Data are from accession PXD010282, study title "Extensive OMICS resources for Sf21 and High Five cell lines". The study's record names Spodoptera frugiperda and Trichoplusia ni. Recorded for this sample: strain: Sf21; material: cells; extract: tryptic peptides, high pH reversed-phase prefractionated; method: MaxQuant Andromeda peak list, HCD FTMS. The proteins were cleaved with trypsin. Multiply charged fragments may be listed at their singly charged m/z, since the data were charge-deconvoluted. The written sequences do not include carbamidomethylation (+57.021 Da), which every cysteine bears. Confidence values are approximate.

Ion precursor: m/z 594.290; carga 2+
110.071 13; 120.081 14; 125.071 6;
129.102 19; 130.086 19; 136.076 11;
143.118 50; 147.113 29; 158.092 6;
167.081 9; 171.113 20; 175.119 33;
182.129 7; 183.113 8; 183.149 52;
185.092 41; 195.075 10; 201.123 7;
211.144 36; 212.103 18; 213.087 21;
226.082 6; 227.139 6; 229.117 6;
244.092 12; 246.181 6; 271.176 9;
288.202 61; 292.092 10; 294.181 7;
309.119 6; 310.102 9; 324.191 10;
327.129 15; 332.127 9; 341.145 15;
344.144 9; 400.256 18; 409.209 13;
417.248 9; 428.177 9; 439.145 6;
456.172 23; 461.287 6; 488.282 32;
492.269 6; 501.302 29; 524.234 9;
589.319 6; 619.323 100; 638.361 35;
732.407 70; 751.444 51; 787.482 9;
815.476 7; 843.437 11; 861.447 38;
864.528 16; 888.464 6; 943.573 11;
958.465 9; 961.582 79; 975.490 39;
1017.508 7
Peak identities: 175.119 (y1+ +R), 288.202 (y2+ +I), 417.248 (y3+ +E), 488.282 (y4+ +A), 619.323 (y5+ +M), 732.407 (y6+ +I), 861.447 (y7+ +E), 975.490 (y8+ +N), 213.087 (b2+ +DP), 327.129 (b3+ +N), 456.172 (b4+ +E), 158.092 (y1-NH3+), 271.176 (y2-NH3+), 843.437 (y7-H2O+), 958.465 (y8-NH3+), 195.075 (b2-H2O+), 309.119 (b3-H2O+), 310.102 (b3-NH3+), 439.145 (b4-NH3+), 185.092 (a2+), 428.177 (a4+), 212.103 (int(PN)), 226.082 (int(NE-H2O)), 244.092 (int(NE)), 332.127 (int(MAE)), 341.145 (int(PNE))
Rank 1: DPNEIMAEIR (prob. 0.99)
Modified residues: none; Chemical formula: C49H82N14O18S; Monoisotopic mass: 1186.5652 Da; Matched intensity: 48%; Cleavages seen: 8 of 9; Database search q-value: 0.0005; Measured neutral mass: 1186.565 Da